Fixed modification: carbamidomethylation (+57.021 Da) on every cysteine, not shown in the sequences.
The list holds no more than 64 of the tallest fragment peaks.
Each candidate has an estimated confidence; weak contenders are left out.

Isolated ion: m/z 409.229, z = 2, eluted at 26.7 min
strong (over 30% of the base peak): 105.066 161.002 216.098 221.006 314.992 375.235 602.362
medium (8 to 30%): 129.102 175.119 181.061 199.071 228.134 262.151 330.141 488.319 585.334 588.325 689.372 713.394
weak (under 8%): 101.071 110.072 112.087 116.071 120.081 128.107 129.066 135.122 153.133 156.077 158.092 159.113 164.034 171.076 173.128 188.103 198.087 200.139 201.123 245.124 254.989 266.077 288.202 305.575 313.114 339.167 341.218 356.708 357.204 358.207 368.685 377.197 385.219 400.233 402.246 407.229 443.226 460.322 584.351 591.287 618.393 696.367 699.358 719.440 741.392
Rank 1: SQNLISR
Confidence: very high
Cleavages seen: 5 of 6 | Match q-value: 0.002 | Source protein: Prolargin (Prelp, Q9JK53) | Residues: 175-181 | Order not fixed by the main ion series: S1-Q2
Matched peaks: [(175.119, "y1 +R"), (262.151, "y2 +S"), (375.235, "y3 +I"), (488.319, "y4 +L"), (602.362, "y5 +N"), (216.098, "b2 +SQ"), (330.141, "b3 +N"), (443.226, "b4 +L"), (158.092, "y1-NH3"), (245.124, "y2-NH3"), (358.207, "y3-NH3"), (584.351, "y5-H2O"), (585.334, "y5-NH3"), (713.394, "y6-NH3"), (356.708, "y6-H2O++"), (357.204, "y6-NH3++"), (198.087, "b2-H2O"), (199.071, "b2-NH3"), (313.114, "b3-NH3"), (188.103, "a2"), (173.128, "IS-CO internal"), (200.139, "NL-CO internal"), (201.123, "IS internal"), (228.134, "NL internal"), (341.218, "NLI internal"), (101.071, "immonium Q"), (112.087, "immonium R-NH3")]

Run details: The sample is from Mus musculus. Sample conditions: treatment: pulsed SILAC heavy lysine diet. Protease used: trypsin. For these spectra the fragmentation method was HCD.